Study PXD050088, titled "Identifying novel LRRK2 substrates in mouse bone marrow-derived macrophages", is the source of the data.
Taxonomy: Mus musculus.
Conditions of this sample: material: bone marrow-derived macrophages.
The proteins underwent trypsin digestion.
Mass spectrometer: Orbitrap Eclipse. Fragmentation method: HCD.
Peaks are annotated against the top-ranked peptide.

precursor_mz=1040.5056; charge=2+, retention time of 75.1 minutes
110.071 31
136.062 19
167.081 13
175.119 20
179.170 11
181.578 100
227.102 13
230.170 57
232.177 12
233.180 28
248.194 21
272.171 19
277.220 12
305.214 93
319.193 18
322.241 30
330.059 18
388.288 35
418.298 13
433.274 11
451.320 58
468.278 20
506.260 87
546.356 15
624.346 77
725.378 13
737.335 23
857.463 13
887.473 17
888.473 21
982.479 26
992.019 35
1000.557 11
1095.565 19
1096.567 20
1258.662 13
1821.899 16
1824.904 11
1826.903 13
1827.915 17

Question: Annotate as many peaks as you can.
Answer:
y1	175.119
y2	272.171
cleaved tag	305.214
b1	468.278
y6	624.346
b3	725.378
y9-H3PO4	887.473
b5	982.479
y10-H3PO4	1000.557
b6	1095.565
b6 iso1	1096.567

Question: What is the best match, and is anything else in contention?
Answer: [+304.2071]-YQEQELPPS[+79.9663]PPSAPR
Posterior probability: 0.99
Lower-ranked matches: none in contention